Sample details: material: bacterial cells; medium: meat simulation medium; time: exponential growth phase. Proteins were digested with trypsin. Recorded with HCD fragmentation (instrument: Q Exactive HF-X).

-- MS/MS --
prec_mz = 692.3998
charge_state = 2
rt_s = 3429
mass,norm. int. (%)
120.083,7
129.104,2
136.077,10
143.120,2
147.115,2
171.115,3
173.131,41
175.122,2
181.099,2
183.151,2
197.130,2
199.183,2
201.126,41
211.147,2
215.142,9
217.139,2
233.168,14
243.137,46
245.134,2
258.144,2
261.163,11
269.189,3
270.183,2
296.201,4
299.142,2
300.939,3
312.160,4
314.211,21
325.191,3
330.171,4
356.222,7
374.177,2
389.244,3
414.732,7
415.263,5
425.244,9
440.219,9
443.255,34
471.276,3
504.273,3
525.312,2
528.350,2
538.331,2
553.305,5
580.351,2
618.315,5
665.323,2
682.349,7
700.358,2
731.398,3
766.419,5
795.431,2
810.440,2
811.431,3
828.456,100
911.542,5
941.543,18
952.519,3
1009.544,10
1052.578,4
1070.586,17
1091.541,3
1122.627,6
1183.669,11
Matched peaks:
y1 +K 147.115
y3 +LE 389.244
y4 +D 504.273
y5 +N 618.315
y6 +L 731.398
y7 +P 828.456
y7(2+) 414.732
y8 +I 941.543
y8(2+) 471.276
y9 +E 1070.586
y10 +I 1183.669
b2 +SI 201.126
b3 +I 314.211
b4 +E 443.255
y1-18 129.104
y7-18 810.440
y7-17 811.431
y9-18 1052.578
b3-18 296.201
b4-18 425.244
b5-18 538.331
a2 173.131
a4 415.263
internal-IP-28 183.151
internal-IP 211.147
internal-IE-28 215.142
internal-IE 243.137
internal-PLN 325.191
internal-IIE 356.222
internal-PLND 440.219
internal-PLNDL 553.305
internal-PLNDLE 682.349
Peptide matches:
- SIIEIPLNDLEK (prob. 99%)
Mods: none; Calculated monoisotopic mass: 1382.7657 Da; Error: +14.0 ppm; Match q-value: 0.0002; Protein: L-lactate dehydrogenase (ldh, A0AAW9JV33); Protein positions: 287-298; Protein's organism: Carnobacterium maltaromaticum; Precursor neutral mass: 1382.785 Da; Order not fixed by the main ion series: S1-I2, L10-E11
Likely co-fragmented peptide: IFIGSVSEYVIR, 2+, precursor 691.90. Ions: y1 175.122, b2 261.163, y6 766.419, y8 952.519, y9 1009.544, y10 1122.627